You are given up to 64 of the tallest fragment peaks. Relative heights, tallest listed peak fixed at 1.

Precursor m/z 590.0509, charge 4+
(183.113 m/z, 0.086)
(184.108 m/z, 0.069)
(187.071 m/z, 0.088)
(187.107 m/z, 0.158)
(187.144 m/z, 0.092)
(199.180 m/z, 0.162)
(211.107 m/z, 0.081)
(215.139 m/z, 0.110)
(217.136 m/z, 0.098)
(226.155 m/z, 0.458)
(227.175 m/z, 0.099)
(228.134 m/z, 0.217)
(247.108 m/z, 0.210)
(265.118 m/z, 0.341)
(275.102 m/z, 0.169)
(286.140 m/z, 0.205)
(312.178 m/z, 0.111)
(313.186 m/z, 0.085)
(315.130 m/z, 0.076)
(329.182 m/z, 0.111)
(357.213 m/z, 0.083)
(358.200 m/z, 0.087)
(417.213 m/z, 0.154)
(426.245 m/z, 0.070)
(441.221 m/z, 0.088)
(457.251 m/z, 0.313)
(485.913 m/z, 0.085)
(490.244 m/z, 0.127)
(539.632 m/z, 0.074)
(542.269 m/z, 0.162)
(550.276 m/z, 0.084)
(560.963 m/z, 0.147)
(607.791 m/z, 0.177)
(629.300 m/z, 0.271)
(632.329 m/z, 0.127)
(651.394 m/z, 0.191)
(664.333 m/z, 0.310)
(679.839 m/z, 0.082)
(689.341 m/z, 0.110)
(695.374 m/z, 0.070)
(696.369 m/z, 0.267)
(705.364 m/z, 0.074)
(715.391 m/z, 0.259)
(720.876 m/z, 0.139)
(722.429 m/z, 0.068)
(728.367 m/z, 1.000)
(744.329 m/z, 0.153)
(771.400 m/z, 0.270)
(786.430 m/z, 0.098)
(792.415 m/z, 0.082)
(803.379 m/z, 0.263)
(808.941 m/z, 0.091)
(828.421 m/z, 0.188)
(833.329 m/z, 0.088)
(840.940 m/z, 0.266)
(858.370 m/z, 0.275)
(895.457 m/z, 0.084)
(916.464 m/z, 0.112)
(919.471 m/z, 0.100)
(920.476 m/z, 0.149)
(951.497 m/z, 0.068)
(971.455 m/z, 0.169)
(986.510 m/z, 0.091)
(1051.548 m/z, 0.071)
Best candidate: EYGIDVPKPGSVEAEAPKPM[Oxidation]AR, probability 0.90
Theoretical neutral mass: 2356.1733 Da; Error: +0.5 ppm; Explained intensity: 38%; Backbone bonds with an ion: 9 of 21; Protein match: Probable phosphoketolase (CT1524, Q8KCA0); Position in protein: 381-402; Taxon: Chlorobaculum tepidum; Precursor neutral mass: 2356.174 Da; Order taken from the database: E1-I4, D5-V6, G10-E13, A14-E15, P17-K18, P19-R22
Explained peaks: y4 = 490.244; y6 = 715.391; y6^2 = 358.200; y7 = 786.430; y9 = 986.510; y13^2 = 679.839; y14^2 = 728.367; y14^3 = 485.913; y15^2 = 792.415; y16^2 = 840.940; y16^3 = 560.963; y18^3 = 632.329; y4-CH4SO = 426.245; y6-CH4SO = 651.394; y7-CH4SO = 722.429; y10-CH4SO = 1051.548; y14-CH4SO^2 = 696.369; y16-CH4SO^2 = 808.941; b2-H2O = 275.102; a2 = 265.118; int(GID) = 286.140
Probable second peptide in the scan: QMFEGEQINFTEHR [z=3] - y2 = 312.178; y3 = 441.221; y4 = 542.269; y5 = 689.341; y6 = 803.379; y7 = 916.464

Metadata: The origin of the sample is Chlorobaculum tepidum TLS. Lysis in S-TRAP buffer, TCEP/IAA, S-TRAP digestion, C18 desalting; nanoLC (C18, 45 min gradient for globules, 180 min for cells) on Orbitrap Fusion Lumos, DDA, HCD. Conditions of this sample: material: whole cell lysate; time: 40 hours post incubation. Protein digestion was performed with trypsin. Fragmentation used: HCD.